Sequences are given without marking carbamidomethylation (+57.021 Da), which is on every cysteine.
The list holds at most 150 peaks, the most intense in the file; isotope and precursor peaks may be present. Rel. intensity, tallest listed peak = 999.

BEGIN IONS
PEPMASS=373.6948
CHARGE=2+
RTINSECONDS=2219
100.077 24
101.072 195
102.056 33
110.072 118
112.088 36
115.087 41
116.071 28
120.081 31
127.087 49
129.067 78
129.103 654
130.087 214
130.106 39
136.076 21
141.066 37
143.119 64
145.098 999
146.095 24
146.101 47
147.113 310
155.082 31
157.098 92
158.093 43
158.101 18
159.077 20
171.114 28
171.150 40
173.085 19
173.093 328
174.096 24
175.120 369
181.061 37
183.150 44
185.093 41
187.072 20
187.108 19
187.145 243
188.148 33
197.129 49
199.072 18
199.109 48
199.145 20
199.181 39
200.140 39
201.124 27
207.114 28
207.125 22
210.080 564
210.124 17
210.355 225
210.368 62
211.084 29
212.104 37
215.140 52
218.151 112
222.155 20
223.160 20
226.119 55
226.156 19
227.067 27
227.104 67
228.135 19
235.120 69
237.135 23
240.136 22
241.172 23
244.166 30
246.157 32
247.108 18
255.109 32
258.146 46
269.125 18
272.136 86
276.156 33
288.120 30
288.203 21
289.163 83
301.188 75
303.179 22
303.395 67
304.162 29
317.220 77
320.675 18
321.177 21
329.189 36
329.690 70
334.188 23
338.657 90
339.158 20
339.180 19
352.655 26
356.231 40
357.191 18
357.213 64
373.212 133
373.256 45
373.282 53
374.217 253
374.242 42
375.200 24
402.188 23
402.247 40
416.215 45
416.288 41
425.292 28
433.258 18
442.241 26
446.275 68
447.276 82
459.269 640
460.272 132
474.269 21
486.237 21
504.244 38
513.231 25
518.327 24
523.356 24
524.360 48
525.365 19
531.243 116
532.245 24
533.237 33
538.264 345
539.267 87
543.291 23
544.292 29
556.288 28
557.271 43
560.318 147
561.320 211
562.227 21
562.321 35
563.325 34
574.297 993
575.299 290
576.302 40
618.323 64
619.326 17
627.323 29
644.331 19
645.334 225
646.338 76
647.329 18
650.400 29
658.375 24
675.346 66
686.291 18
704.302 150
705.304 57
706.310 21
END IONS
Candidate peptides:
1. TADGINR (99%)
PTMs: none
Monoisotopic mass: 745.3719 Da
Error: +4.3 ppm
Backbone bonds with an ion: 6 of 6
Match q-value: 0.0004
Protein match: Serpin, putative (Spn43Ab, Q9U5W8)
Residues: 149-155
Organism: Drosophila melanogaster
Measured neutral mass: 745.375 Da
Stretches of unproven order: none
Ions assigned:
  145.10 a2
  574.30 y5
  459.27 y4
  175.12 y1
  173.09 b2
  575.30 y5 M+1
  645.33 y6
  460.27 y4 M+1
  272.14 y2-17
  289.16 y2
  646.34 y6 M+1
  146.10 a2 M+1
  557.27 y5-17
  158.09 y1-17
  576.30 y5 M+2
  402.25 y3
  112.09 imm(R-17)
  155.08 b2-18
  288.12 b3
  627.32 y6-18
  556.29 y5-18
  442.24 y4-17
  174.10 b2 M+1

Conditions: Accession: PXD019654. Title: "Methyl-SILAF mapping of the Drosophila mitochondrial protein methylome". The sample was taken from Drosophila melanogaster. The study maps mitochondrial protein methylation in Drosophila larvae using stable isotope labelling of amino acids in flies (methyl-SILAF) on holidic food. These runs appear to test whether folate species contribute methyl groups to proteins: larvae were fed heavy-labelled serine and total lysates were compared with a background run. The proteins underwent trypsin digestion. Acquired with HCD fragmentation.